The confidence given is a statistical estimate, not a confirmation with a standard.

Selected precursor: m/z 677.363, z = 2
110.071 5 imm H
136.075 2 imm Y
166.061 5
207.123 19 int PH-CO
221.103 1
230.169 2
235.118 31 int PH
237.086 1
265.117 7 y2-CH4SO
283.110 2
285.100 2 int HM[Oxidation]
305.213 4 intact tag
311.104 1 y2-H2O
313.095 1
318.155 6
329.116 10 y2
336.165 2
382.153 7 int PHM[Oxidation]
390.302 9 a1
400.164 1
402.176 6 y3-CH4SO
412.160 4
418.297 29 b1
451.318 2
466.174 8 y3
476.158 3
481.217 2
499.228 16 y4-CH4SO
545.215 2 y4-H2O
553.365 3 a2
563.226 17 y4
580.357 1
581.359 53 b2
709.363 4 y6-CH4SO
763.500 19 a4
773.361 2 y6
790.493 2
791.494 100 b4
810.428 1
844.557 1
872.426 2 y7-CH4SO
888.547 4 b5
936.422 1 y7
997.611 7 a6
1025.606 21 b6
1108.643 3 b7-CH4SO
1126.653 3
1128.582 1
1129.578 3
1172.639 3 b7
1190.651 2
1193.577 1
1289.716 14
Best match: [TMTpro]-IYPLPHM[Oxidation]Y, almost certain, 99%
PTMs: a TMTpro tag on the N-terminus and oxidation on M7
Monoisotopic mass: 1352.7123 Da
Matched intensity: 87%
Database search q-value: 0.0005
Protein match: Succinate dehydrogenase [ubiquinone] iron-sulfur subunit, mitochondrial (Sdhb, Q9CQA3)
Species: Mus musculus

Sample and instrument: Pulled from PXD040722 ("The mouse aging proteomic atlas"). This sample is of Mus musculus origin. Proteolytic enzyme: trypsin. Mass spectrometer used: Orbitrap Fusion Lumos.